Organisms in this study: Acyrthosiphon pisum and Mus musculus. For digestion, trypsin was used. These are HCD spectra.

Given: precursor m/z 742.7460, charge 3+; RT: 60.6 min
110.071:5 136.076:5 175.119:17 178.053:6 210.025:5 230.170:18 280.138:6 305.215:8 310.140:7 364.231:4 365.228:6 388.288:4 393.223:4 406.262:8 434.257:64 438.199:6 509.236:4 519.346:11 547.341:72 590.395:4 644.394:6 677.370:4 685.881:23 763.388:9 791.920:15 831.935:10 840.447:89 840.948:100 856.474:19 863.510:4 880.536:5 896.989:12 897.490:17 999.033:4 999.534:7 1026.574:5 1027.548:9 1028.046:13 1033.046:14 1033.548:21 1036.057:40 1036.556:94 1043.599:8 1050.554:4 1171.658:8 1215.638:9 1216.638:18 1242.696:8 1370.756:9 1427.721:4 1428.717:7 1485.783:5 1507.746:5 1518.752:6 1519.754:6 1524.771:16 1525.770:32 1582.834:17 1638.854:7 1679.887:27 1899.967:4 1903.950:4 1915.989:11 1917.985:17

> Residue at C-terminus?
Arginine, i.e. R.

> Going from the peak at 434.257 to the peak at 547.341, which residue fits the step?
gap=113.084; residue=leucine or isoleucine (L/I); residue mass=113.084

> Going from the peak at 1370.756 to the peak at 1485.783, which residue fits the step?
The spacing comes out at 115.027. That corresponds to aspartate (D), residue mass 115.027.

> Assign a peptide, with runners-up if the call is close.
[+304.2071]-ELPPDQAQYC[+57.0215]IK[+304.2071]R
Posterior probability: 99%

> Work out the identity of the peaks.
imm(Y) 136.08
y1 175.12
whole tag 305.22
PPD internal 310.14
a1 406.26
b1 434.26
PPDQ internal 438.20
PPDQA internal 509.24
a2 519.35
b2 547.34
y2-NH3 590.40
b3 644.39
y8-NH3²⁺ 677.37
y8²⁺ 685.88
y10²⁺ 791.92
y11-NH3²⁺ 831.94
y11²⁺ 840.45
y11²⁺ iso1 840.95
b5 856.47
y4-NH3 863.51
y4 880.54
y12²⁺ 896.99
y12²⁺ iso1 897.49
y5 1043.60
y6 1171.66
y7 1242.70
y8 1370.76
y9 1485.78
y10 1582.83
y11 1679.89

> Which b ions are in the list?
b1, b2, b3 and b5.

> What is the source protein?
Alpha-actinin-2 (Actn2, Q9JI91, Mus musculus), residues 853 to 865.